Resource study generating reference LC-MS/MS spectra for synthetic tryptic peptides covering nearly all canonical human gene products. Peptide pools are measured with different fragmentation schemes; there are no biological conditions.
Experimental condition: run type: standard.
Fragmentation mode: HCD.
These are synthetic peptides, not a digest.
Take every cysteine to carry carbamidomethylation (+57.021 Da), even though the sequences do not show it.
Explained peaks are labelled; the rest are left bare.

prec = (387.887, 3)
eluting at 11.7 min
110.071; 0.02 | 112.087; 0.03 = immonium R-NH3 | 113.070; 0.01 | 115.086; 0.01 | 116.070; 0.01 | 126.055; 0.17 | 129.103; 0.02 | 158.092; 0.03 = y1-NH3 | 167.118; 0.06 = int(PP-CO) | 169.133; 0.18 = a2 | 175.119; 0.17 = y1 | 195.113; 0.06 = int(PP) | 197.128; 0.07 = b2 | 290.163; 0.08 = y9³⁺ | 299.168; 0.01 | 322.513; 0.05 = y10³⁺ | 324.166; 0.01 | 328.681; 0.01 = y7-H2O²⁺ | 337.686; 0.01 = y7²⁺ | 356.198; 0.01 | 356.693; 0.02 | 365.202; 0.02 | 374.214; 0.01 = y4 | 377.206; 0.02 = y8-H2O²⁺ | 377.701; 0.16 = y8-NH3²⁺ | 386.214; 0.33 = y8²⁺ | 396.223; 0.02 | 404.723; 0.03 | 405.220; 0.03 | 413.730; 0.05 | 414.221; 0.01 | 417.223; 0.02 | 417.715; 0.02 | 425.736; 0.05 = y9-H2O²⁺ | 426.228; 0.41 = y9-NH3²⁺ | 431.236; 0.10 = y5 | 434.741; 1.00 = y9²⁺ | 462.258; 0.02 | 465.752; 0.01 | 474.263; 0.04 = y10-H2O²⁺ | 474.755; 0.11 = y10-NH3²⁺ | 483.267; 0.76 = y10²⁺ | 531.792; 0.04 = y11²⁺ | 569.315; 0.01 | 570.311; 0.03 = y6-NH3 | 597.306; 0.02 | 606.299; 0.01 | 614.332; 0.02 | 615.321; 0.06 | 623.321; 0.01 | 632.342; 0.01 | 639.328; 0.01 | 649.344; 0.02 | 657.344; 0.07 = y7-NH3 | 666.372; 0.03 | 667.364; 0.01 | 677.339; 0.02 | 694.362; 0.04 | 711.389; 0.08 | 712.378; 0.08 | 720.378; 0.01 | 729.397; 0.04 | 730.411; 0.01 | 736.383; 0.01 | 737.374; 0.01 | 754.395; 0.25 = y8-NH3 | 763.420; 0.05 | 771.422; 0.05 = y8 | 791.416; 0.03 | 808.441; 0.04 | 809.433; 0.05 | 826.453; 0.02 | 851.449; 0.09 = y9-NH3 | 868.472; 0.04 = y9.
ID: VPPPPSRGGAAR
Reliability: 99%
Mods: none | Calculated mass: 1160.6414 Da | Explained intensity: 78% | Cleavages seen: 8 of 11 | Stretches of unproven order: S6-R7, G9-A11